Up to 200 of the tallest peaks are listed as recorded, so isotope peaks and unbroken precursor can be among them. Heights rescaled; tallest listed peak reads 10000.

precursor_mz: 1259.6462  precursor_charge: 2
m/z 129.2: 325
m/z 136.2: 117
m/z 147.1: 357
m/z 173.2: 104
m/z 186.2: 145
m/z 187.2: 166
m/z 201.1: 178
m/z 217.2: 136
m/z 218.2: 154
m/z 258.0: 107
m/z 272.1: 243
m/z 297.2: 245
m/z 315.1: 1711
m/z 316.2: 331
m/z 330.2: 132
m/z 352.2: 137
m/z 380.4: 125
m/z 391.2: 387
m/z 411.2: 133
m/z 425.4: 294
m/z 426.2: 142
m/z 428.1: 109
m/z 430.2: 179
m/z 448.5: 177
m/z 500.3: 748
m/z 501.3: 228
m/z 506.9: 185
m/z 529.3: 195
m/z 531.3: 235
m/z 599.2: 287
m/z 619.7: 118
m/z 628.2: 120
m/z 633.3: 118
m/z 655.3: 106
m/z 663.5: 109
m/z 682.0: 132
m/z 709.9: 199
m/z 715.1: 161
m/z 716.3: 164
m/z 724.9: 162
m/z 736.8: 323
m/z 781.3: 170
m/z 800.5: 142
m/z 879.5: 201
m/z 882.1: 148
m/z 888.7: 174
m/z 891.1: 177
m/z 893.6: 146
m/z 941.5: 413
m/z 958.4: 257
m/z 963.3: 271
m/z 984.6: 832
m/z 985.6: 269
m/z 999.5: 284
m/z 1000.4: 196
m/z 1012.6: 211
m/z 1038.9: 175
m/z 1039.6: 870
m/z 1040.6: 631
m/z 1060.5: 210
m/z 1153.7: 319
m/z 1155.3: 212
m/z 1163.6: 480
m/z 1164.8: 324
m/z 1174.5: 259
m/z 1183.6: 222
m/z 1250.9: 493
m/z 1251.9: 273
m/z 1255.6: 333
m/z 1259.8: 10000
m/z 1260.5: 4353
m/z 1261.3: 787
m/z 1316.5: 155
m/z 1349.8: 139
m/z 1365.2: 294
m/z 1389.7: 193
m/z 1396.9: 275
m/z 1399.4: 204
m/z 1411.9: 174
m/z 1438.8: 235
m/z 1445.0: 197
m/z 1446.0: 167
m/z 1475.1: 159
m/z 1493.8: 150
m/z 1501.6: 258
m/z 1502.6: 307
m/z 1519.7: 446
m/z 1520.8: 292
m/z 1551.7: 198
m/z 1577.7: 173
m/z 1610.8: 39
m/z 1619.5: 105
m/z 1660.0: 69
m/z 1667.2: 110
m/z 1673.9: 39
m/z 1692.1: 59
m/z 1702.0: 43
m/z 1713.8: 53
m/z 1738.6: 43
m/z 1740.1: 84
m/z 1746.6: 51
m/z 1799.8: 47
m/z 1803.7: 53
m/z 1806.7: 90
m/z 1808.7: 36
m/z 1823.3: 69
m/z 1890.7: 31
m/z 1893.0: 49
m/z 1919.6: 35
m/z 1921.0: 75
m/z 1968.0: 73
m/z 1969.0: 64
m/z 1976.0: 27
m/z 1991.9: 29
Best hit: GDRTTPSIIAYTQDGETLVGQPAK [0.99]
Modified residues: none
Chemical formula: C108H176N30O39
Monoisotopic mass: 2517.2711 Da
Error: +2.7 ppm
Explained intensity: 21%
Backbone bonds with an ion: 13 of 23
Neutral mass: 2517.278 Da
Assignments: 129.2 -> y1-18, 147.1 -> y1, 173.2 -> b2, 201.1 -> y2-17, 218.2 -> y2, 297.2 -> y3-18, 315.1 -> y3, 430.2 -> b4, 500.3 -> y5, 501.3 -> y5 iso1, 531.3 -> b5, 599.2 -> y6, 628.2 -> b6, 893.6 -> y17-18^2, 941.5 -> b9, 999.5 -> y10, 1000.4 -> y10 iso1, 1012.6 -> b10, 1250.9 -> p-18^2, 1501.6 -> b14-18, 1502.6 -> b14-17, 1519.7 -> b14, 1520.8 -> b14 iso1, 1577.7 -> y15, 1673.9 -> y16-17, 1806.7 -> b17

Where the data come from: Proteolytic enzyme: trypsin. Instrument: Orbitrap Fusion; fragmentation: HCD. Fragment tolerance: 0.5 m/z.